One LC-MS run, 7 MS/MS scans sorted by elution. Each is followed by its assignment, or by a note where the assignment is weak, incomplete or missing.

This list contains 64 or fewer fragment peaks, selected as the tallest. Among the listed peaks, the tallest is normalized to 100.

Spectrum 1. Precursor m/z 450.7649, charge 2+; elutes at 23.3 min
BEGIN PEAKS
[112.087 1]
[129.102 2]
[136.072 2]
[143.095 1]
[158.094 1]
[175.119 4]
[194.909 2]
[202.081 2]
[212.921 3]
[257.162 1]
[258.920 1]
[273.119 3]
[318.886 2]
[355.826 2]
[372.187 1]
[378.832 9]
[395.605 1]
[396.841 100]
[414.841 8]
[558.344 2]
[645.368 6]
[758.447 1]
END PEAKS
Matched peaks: 175.12 y1 +R, 558.34 y5, 645.37 y6 +S, 758.45 y7 +I, 158.09 y1-NH3, 257.16 y2-NH3, 112.09 Imm-R-NH3
Best hit: AAISNAVVR - 0.90
Theoretical neutral mass: 899.5189 Da
Error: -4.0 ppm
Taxon: Corynebacterium glutamicum
Order not shown by the fragments: N5-V8

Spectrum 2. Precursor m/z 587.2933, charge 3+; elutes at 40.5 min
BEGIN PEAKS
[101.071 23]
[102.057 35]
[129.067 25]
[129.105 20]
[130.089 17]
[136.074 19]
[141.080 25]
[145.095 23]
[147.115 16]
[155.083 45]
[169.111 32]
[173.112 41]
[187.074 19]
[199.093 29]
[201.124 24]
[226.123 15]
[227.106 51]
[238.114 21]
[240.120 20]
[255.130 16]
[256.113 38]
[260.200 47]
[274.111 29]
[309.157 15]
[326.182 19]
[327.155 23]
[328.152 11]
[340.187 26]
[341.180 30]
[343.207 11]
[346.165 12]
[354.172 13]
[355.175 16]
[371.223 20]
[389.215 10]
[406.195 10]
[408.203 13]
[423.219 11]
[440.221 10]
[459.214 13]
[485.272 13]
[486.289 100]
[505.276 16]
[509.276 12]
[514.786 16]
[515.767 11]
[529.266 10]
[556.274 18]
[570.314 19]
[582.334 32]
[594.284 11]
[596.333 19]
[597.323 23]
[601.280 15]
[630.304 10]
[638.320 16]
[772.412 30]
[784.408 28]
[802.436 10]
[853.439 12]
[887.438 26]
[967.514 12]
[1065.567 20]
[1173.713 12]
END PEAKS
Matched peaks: 147.12 y1 +K, 260.20 y2 +L, 486.29 y4 +PE, 772.41 y7 +GTQ, 887.44 y8 +D, 129.07 b2 +AG, 529.27 b6, 630.30 b7 +T, 371.22 y3-H2O, 596.33 y5-H2O, 597.32 y5-NH3, 440.22 b5-H2O, 101.07 a2, 340.19 internal-PEL, 102.06 Imm-E
Best hit: AGESLATATADGTQPELK - 0.90
Theoretical neutral mass: 1758.8636 Da
Error: -3.1 ppm
Taxon: Corynebacterium glutamicum
Order not shown by the fragments: A1-G2, E3-A6, A8-A10, G12-Q14, P15-E16

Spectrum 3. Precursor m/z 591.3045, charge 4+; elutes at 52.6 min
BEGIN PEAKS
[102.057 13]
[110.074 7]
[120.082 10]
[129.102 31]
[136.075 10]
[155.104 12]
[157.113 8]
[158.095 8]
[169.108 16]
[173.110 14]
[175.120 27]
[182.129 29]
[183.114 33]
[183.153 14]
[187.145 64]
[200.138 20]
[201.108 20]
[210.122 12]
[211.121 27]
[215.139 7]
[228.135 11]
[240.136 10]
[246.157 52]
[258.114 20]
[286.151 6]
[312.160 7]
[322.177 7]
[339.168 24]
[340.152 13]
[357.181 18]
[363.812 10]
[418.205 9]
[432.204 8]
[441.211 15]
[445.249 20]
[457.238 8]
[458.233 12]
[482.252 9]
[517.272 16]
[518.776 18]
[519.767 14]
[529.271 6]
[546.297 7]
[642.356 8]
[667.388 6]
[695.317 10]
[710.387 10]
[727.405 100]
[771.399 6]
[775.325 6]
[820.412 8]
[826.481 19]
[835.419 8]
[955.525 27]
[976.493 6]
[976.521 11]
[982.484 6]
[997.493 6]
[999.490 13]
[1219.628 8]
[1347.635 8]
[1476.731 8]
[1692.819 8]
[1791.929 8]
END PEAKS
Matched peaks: 175.12 y1 +R, 445.25 y4 +AAQ, 976.52 y8, 1219.63 y10 +QD, 1476.73 y12 +KE, 1692.82 y14 +SE, 1791.93 y15 +V, 215.14 b2 +TL, 158.10 y1-NH3, 286.15 y2-NH3, 357.18 y3-NH3, 187.15 a2, 120.08 Imm-F
Best hit: TLAEGVVSEKEQDRFLDAAQR - 0.90
Theoretical neutral mass: 2361.1925 Da
Error: -1.5 ppm
Taxon: Corynebacterium glutamicum
Order not shown by the fragments: T1-L2, A3-V6, S8-E9, K10-E11, Q12-D13, R14-D17, A18-Q20
Probable co-eluting peptide: QVEVPIVGDAR [z=2] - 228.14 b2, 246.16 y2, 418.21 y4, 517.27 y5, 727.41 y7, 826.48 y8, 955.53 y9

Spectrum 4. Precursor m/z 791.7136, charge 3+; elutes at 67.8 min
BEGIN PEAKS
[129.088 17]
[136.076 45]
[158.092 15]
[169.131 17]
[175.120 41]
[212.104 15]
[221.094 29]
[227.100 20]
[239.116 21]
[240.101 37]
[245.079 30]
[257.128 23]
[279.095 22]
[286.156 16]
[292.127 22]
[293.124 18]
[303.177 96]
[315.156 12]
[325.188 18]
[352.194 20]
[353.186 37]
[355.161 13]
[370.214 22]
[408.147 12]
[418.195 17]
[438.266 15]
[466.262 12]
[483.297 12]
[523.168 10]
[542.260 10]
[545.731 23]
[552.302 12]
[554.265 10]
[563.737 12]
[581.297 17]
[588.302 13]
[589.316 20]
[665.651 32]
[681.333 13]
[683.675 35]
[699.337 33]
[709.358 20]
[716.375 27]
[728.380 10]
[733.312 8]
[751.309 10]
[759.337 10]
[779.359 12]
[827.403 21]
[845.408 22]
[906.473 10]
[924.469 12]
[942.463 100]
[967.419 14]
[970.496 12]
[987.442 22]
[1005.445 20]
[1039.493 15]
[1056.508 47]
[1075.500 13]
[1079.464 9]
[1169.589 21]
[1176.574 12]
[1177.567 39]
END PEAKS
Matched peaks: 175.12 y1 +R, 303.18 y3 +GA, 588.30 y6 +GLD, 716.38 y7 +Q, 845.41 y8 +E, 942.46 y9 +P, 1056.51 y10 +N, 1169.59 y11 +I, 257.13 b2 +QQ, 370.21 b3 +L, 483.30 b4 +I, 1005.45 b8, 158.09 y1-NH3, 286.16 y3-NH3, 699.34 y7-NH3, 827.40 y8-H2O, 924.47 y9-H2O, 1039.49 y10-NH3, 239.12 b2-H2O, 240.10 b2-NH3, 352.19 b3-H2O, 353.19 b3-NH3, 466.26 b4-NH3, 581.30 b5-NH3, 709.36 b6-H2O, 987.44 b8-H2O, 212.10 internal-NP, 245.08 internal-DE, 279.10 internal-YD, 325.19 internal-INP, 355.16 internal-PEQ, 523.17 internal-DEYD, 136.08 Imm-Y
Best hit: QQLIDEYDAQINPEQGLDGAR - 0.99
Theoretical neutral mass: 2372.1244 Da
Error: -2.3 ppm
Taxon: Corynebacterium glutamicum
Order not shown by the fragments: D5-D8, A9-Q10, G16-D18, G19-A20

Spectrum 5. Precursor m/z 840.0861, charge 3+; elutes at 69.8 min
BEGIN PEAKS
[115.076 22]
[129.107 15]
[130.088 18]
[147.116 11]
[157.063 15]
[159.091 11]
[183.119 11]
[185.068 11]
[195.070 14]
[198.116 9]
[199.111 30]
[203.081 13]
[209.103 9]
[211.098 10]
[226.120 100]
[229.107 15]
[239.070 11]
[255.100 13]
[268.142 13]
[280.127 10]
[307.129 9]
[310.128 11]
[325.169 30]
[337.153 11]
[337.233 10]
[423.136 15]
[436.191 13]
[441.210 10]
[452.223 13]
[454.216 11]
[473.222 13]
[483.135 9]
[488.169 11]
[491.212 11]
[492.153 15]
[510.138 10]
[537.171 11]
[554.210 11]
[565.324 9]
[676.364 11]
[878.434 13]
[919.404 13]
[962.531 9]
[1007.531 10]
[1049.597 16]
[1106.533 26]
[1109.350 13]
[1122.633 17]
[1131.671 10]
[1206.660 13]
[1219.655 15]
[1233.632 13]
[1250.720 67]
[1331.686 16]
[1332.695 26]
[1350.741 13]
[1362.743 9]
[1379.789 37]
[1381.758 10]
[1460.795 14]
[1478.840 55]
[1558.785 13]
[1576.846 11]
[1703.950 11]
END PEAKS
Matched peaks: 1250.72 y11, 1478.84 y13 +VE, 1703.95 y15 +PQ, 488.17 b5, 130.09 y1-NH3, 1131.67 y10-H2O, 1362.74 y12-NH3, 1460.80 y13-H2O, 1007.53 y18-NH3^2+
Best hit: SDNNGTPEPQVETTSVFRADLLK - 0.60

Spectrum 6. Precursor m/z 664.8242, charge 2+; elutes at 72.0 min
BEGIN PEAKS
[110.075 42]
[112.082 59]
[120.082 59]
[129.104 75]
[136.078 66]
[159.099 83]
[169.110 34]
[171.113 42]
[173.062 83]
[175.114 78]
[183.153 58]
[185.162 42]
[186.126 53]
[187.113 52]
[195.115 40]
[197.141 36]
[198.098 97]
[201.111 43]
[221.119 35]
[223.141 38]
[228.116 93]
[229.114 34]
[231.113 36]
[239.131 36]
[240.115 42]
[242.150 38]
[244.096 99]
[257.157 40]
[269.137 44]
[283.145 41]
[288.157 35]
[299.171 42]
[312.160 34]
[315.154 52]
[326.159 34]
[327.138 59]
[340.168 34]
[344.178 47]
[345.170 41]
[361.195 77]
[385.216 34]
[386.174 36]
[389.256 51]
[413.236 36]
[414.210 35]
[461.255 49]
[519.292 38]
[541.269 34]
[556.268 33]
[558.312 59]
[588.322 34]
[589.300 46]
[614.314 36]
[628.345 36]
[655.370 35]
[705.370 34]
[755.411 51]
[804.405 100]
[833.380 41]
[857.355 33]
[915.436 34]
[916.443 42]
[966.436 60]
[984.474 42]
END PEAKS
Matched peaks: 389.26 y3 +ITR, 984.47 y8, 345.17 b4, 120.08 Imm-F
Best hit: ASSVSMFTEITR - 0.60

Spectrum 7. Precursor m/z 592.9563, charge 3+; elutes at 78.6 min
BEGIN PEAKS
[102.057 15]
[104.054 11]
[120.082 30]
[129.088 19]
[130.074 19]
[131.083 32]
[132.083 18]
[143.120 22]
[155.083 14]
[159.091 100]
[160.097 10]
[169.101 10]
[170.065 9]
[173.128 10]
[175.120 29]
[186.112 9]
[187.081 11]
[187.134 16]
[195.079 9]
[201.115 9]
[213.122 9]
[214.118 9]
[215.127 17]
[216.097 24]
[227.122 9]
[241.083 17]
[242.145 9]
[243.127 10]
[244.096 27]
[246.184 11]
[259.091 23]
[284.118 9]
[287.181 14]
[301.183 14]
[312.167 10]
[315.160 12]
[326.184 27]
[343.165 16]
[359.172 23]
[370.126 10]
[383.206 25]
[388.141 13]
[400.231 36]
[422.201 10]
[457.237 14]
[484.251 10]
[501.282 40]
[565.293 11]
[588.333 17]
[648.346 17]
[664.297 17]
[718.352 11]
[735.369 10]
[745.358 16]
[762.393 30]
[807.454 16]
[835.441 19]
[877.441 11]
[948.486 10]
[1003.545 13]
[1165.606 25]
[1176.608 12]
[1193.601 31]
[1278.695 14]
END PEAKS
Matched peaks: 175.12 y1 +R, 400.23 y4 +GPA, 501.28 y5 +T, 648.35 y6 +F, 762.39 y7 +N, 948.49 y8 +W, 216.10 b3 +SAG, 326.18 y3-NH3, 383.21 y4-NH3, 484.25 y5-NH3, 745.36 y7-NH3, 131.08 a2, 102.06 Imm-E, 120.08 Imm-F, 159.09 Imm-W
Best hit: SAGIEEELWNFTGPAR - 0.90
Theoretical neutral mass: 1775.8479 Da
Error: -0.4 ppm
Taxon: Corynebacterium glutamicum
Order not shown by the fragments: S1-G3, I4-L8, G13-A15

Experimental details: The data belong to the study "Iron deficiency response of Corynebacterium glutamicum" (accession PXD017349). Sampled organism(s): Corynebacterium glutamicum ATCC 13032. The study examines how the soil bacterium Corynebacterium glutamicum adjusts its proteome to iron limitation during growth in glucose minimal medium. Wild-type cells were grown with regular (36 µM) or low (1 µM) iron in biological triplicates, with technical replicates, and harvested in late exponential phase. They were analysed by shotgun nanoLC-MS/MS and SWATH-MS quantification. The sample: strain: ATCC 13032; genotype: wild type; material: cells; medium: glucose minimal medium; time: late exponential phase; treatment: regular iron; dose: 36 µM iron. Enzyme used for proteolysis: trypsin. Run on TripleTOF 6600.